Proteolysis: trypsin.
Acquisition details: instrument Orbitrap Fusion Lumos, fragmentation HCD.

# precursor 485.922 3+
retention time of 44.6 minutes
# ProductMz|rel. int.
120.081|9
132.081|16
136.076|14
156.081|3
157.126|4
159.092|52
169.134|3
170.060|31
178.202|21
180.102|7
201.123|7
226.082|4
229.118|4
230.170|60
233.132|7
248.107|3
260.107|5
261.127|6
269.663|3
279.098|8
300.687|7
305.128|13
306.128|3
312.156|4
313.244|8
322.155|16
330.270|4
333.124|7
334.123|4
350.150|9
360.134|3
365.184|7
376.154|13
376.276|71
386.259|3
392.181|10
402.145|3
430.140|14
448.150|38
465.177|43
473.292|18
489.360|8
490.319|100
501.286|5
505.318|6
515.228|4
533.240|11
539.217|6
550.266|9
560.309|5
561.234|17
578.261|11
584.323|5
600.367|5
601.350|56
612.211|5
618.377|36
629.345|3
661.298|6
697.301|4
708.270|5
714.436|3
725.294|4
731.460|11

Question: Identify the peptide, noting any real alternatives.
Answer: WYDLM[Oxidation]IQNK[TMT6plex]
Posterior probability: 99%

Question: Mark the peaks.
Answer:
- y1, 376.28
- y2, 490.32
- y3, 618.38
- y4, 731.46
- b2, 350.15
- b3, 465.18
- b4, 578.26
- b5, 725.29
- y2-NH3, 473.29
- y3-H2O, 600.37
- y3-NH3, 601.35
- y4-NH3, 714.44
- b5-CH4SO, 661.30
- a2, 322.16
- a4, 550.27
- a5, 697.30
- int. DL-CO, 201.12
- int. DL, 229.12
- int. LM[Oxidation]-CO, 233.13
- int. LM[Oxidation], 261.13
- int. YD, 279.10
- int. DLM[Oxidation], 376.15
- int. YDL, 392.18
- int. YDLM[Oxidation], 539.22
- immonium Y, 136.08
- immonium W, 159.09
- whole tag, 230.17

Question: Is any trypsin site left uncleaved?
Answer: No site was missed.

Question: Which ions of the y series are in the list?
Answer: y1, y2, y3 and y4.

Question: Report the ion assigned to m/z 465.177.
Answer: m/z 465.177 is labelled b3, which refers to the first 3 residues (WYD), charge 1+.